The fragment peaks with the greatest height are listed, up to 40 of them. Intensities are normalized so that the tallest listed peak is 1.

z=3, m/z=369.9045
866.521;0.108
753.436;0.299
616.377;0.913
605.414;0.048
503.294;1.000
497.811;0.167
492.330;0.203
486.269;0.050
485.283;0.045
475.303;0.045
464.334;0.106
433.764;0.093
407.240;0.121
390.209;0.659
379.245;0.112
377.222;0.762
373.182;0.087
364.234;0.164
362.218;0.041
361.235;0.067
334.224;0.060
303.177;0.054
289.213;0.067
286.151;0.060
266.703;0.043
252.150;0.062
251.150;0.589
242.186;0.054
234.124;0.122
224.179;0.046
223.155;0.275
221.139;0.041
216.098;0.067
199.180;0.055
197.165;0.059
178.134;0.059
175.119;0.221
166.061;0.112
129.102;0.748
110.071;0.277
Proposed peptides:
- LKLHLLSQR, 0.99
Theoretical neutral mass: 1106.6924 Da | Mass error: -0.7 ppm | Intensity explained: 80% | Cleavages seen: 8 of 8 | Measured neutral mass: 1106.692 Da | Order not fixed by the main ion series: none
Annotation:
175.119	y1
303.177	y2
390.209	y3
503.294	y4
252.150	y4²⁺
616.377	y5
753.436	y6
377.222	y6²⁺
866.521	y7
433.764	y7²⁺
497.811	y8²⁺
242.186	b2
492.330	b4
605.414	b5
286.151	y2-NH3
373.182	y3-NH3
485.283	y4-H2O
486.269	y4-NH3
224.179	b2-H2O
475.303	b4-NH3
464.334	a4
216.098	internal-SQ
223.155	internal-LH-CO
251.150	internal-LH
364.234	internal-LHL
379.245	internal-KLH
110.071	imm H

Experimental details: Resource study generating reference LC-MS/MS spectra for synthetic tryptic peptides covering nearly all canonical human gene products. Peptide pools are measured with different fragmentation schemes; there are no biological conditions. Conditions of this sample: run type: standard. Peptide fragmentation: HCD. The sample consists of synthetic peptides.